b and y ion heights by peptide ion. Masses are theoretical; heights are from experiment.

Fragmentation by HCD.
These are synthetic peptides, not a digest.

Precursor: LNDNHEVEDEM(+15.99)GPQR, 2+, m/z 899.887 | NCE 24
175.119 <30> = y1,
594.263 <52> = b5,
723.306 <98> = b6,
728.810 <40> = y12 2+,
733.330 <50> = y6,
786.323 <36> = y13 2+,
822.374 <43> = b7,
951.417 <36> = b8,
977.399 <48> = y8,
1066.444 <39> = b9,
1076.468 <100> = y9,
1205.510 <77> = y10

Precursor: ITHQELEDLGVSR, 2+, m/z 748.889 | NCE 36
175.119 <33> = y1,
215.139 <5> = b2,
262.151 <11> = y2,
352.198 <24> = b3,
418.241 <14> = y4,
426.217 <6> = b7 2+,
480.257 <11> = b4,
531.325 <100> = y5,
609.299 <12> = b5,
641.823 <43> = y11 2+,
646.352 <31> = y6,
692.347 <7> = y12 2+,
775.394 <33> = y7,
888.479 <57> = y8,
1017.521 <93> = y9,
1145.580 <92> = y10,
1282.639 <18> = y11,
1383.686 <4> = y12

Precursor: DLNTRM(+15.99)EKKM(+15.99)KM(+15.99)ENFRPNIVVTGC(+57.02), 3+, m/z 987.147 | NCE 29
179.048 <100> = y1,
236.070 <71> = y2,
337.118 <67> = y3,
436.186 <21> = y4,
535.254 <8> = y5,
566.793 <10> = b9 2+,
704.358 <16> = b11 2+,
859.434 <8> = y8,
1015.535 <6> = y9,
1051.003 <8> = b16 2+,
1132.578 <7> = b9,
1213.093 <8> = b19 2+,
1262.627 <16> = b20 2+,
1276.647 <7> = y11,
1312.161 <18> = b21 2+

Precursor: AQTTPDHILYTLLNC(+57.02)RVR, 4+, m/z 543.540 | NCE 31
200.103 <41> = b2,
301.151 <5> = b3,
409.227 <1> = y6 2+,
465.769 <5> = y7 2+,
516.293 <14> = y8 2+,
519.961 <30> = y12 3+,
558.303 <7> = y13 3+,
590.654 <100> = y14 3+,
597.824 <47> = y9 2+,
624.337 <26> = y15 3+,
654.366 <82> = y10 2+,
658.019 <10> = y16 3+,
704.362 <1> = y5,
710.908 <42> = y11 2+,
779.438 <24> = y12 2+,
836.951 <12> = y13 2+,
885.478 <69> = y14 2+,
936.001 <1> = y15 2+

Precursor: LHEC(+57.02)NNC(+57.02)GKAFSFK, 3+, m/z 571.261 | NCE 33
147.113 <48> = y1,
251.150 <100> = b2,
294.181 <24> = y2,
364.211 <2> = y6 2+,
380.193 <22> = b3,
381.213 <27> = y3,
384.658 <5> = b6 2+,
392.721 <3> = y7 2+,
472.737 <8> = y8 2+,
529.758 <4> = y9 2+,
540.224 <4> = b4,
557.232 <3> = b9 2+,
586.779 <8> = y10 2+,
592.750 <7> = b10 2+,
599.319 <58> = y5,
654.266 <9> = b5,
666.285 <3> = b11 2+,
666.795 <25> = y11 2+,
709.801 <4> = b12 2+,
727.414 <8> = y6,
731.316 <46> = y12 2+,
768.309 <9> = b6,
784.435 <28> = y7,
799.846 <9> = y13 2+,
928.340 <4> = b7,
944.466 <13> = y8,
985.361 <6> = b8,
1058.509 <5> = y9,
1172.552 <6> = y10,
1184.494 <1> = b10,
1332.582 <1> = y11

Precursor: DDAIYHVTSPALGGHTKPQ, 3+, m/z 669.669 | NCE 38
147.076 <24> = y1,
231.061 <54> = b2,
244.129 <100> = y2,
302.098 <80> = b3,
305.669 <15> = y5 2+,
334.180 <7> = y6 2+,
362.690 <17> = y7 2+,
372.224 <21> = y3,
415.182 <19> = b4,
419.233 <9> = y8 2+,
454.751 <3> = y9 2+,
473.272 <15> = y4,
503.277 <13> = y10 2+,
546.793 <3> = y11 2+,
550.256 <1> = b10 2+,
597.317 <2> = y12 2+,
610.331 <7> = y5,
646.852 <1> = y13 2+,
667.352 <7> = y6,
699.338 <2> = b14 2+,
715.305 <27> = b6,
724.374 <20> = y7,
814.373 <18> = b7,
837.458 <7> = y8,
908.495 <5> = y9,
915.421 <6> = b8,
1002.453 <9> = b9,
1005.548 <5> = y10,
1092.580 <3> = y11,
1099.505 <1> = b10,
1170.543 <5> = b11,
1193.627 <4> = y12,
1292.696 <1> = y13

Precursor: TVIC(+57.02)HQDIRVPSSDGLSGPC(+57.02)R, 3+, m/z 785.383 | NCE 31
175.119 <5> = y1,
201.123 <39> = b2,
314.207 <9> = b3,
474.238 <2> = b4,
489.224 <2> = y4,
562.287 <9> = b9 2+,
566.756 <5> = y11 2+,
576.256 <7> = y5,
611.297 <4> = b5,
611.822 <5> = b10 2+,
616.290 <1> = y12 2+,
694.341 <12> = y13 2+,
739.356 <4> = b6,
746.361 <31> = y7,
750.883 <100> = y14 2+,
804.894 <7> = b14 2+,
808.396 <19> = y15 2+,
833.404 <2> = b15 2+,
854.383 <27> = b7,
872.426 <32> = y16 2+,
889.946 <1> = b16 2+,
933.462 <2> = b17 2+,
940.955 <42> = y17 2+,
948.420 <4> = y9,
967.467 <1> = b8,
1020.971 <43> = y18 2+,
1035.452 <2> = y10,
1077.513 <34> = y19 2+,
1132.505 <13> = y11,
1231.574 <2> = y12

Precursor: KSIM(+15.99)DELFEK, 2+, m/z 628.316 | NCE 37
147.113 <100> = y1,
216.134 <23> = b2,
276.155 <58> = y2,
296.144 <1> = b5 2+,
329.218 <12> = b3,
360.665 <3> = b6 2+,
423.224 <80> = y3,
464.210 <1> = y7 2+,
476.254 <8> = b4,
520.752 <3> = y8 2+,
536.308 <40> = y4,
555.263 <2> = b9 2+,
591.281 <18> = b5,
665.350 <36> = y5,
720.323 <38> = b6,
780.377 <31> = y6,
833.407 <43> = b7,
927.413 <21> = y7,
980.476 <14> = b8,
1040.497 <11> = y8,
1109.518 <6> = b9,
1127.529 <27> = y9

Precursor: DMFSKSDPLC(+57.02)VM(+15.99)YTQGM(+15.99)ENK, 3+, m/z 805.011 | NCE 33
147.113 <56> = y1,
247.075 <62> = b2,
261.156 <51> = y2,
537.234 <18> = y4,
591.252 <22> = b10 2+,
594.255 <73> = y5,
722.314 <18> = y6,
811.329 <100> = b7,
823.361 <52> = y7,
908.382 <21> = b8,
986.425 <55> = y8,
1021.466 <59> = b9,
1133.460 <39> = y9,
1181.497 <21> = b10

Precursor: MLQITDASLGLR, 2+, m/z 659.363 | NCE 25
175.119 <5> = y1,
245.132 <21> = b2,
288.203 <2> = y2,
345.224 <10> = y3,
373.190 <65> = b3,
416.730 <4> = y8 2+,
458.309 <5> = y4,
486.274 <13> = b4,
537.301 <22> = y10 2+,
545.341 <16> = y5,
587.322 <4> = b5,
593.843 <7> = y11 2+,
616.378 <16> = y6,
702.349 <1> = b6,
731.405 <29> = y7,
773.386 <2> = b7,
832.452 <100> = y8,
860.418 <1> = b8,
945.536 <68> = y9,
973.502 <1> = b9,
1030.524 <1> = b10,
1073.595 <33> = y10,
1143.608 <1> = b11,
1186.679 <3> = y11

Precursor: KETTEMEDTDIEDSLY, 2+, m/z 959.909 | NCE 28
182.081 <33> = y1,
258.145 <12> = b2,
295.165 <58> = y2,
359.193 <12> = b3,
382.197 <11> = y3,
533.224 <10> = b9 2+,
589.283 <38> = b5,
590.737 <36> = b10 2+,
647.279 <26> = b11 2+,
711.801 <19> = b12 2+,
720.323 <42> = b6,
769.314 <20> = b13 2+,
812.830 <49> = b14 2+,
849.366 <51> = b7,
964.393 <26> = b8,
1065.440 <21> = b9,
1180.467 <100> = b10,
1293.552 <68> = b11,
1422.594 <14> = b12

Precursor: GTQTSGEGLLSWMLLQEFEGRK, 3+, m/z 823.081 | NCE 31
147.113 <20> = y1,
159.076 <27> = b2,
287.135 <22> = b3,
360.235 <34> = y3,
388.183 <27> = b4,
489.278 <24> = y4,
503.769 <14> = y8 2+,
560.311 <17> = y9 2+,
636.346 <29> = y5,
718.871 <24> = y11 2+,
762.387 <48> = y12 2+,
765.389 <58> = y6,
818.929 <68> = y13 2+,
875.471 <31> = y14 2+,
893.448 <70> = y7,
903.982 <73> = y15 2+,
968.503 <20> = y16 2+,
997.014 <91> = y17 2+,
1006.532 <69> = y8,
1040.530 <100> = y18 2+,
1091.054 <94> = y19 2+,
1119.616 <48> = y9,
1250.656 <42> = y10,
1436.735 <29> = y11,
1523.767 <37> = y12